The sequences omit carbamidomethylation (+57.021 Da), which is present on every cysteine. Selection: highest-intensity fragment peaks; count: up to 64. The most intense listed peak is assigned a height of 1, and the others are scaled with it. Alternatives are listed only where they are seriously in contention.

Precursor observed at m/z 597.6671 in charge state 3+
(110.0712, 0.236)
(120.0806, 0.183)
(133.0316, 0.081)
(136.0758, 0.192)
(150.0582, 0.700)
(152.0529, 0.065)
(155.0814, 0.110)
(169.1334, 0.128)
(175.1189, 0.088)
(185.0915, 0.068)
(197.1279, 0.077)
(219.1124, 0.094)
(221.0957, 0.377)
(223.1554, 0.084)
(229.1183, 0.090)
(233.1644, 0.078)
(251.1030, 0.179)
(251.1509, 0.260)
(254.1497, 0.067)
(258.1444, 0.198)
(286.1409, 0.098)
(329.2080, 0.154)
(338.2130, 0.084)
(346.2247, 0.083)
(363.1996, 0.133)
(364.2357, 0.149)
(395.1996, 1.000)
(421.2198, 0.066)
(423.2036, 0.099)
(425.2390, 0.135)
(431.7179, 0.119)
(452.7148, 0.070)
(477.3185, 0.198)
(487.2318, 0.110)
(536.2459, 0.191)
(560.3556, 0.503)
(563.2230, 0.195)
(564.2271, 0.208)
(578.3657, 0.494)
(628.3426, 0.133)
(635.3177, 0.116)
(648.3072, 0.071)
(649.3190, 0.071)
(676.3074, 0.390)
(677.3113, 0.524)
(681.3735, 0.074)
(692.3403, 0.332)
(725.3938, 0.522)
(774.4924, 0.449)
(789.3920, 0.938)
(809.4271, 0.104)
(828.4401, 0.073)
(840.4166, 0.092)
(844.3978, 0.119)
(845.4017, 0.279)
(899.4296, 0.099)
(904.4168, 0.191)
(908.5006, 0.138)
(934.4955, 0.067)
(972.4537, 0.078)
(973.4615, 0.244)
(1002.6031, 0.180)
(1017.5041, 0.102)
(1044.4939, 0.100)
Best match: HLLITPVLDPGVDM(ox)VR (near certain)
Theoretical neutral mass: 1789.9760 Da
Precursor error: +1.9 ppm
Share of listed intensity explained: 58%
Bond coverage: 13 of 15
Measured neutral mass: 1789.979 Da
Residues the ladder does not order: H1-L2, M14-V15
Peak identities:
110.0712  immonium H
155.0814  internal-PG
169.1334  internal-PV-28
175.1189  y1
197.1279  internal-PV
223.1554  a2
229.1183  internal-LD
251.1509  b2
254.1497  internal-PGV
329.2080  b6-18^2
338.2130  b6^2
346.2247  b3-18
363.1996  y7-64^2
364.2357  b3
395.1996  y7^2
421.2198  y3
425.2390  internal-PVLD
452.7148  y8^2
477.3185  b4
536.2459  y4
560.3556  b5-18
578.3657  b5
628.3426  y6-64
635.3177  y5
692.3403  y6
725.3938  y7-64
774.4924  b7
789.3920  y7
840.4166  y8-64
904.4168  y8
1002.6031  b9
1017.5041  y9

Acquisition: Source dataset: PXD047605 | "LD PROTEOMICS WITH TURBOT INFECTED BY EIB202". The sample was prepared from Scophthalmus maximus. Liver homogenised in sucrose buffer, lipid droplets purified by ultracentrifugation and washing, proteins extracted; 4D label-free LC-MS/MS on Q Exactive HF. Peptides were produced with trypsin as the protease. The peptide ions were fragmented by HCD; the mass spectrometer was Q Exactive HF.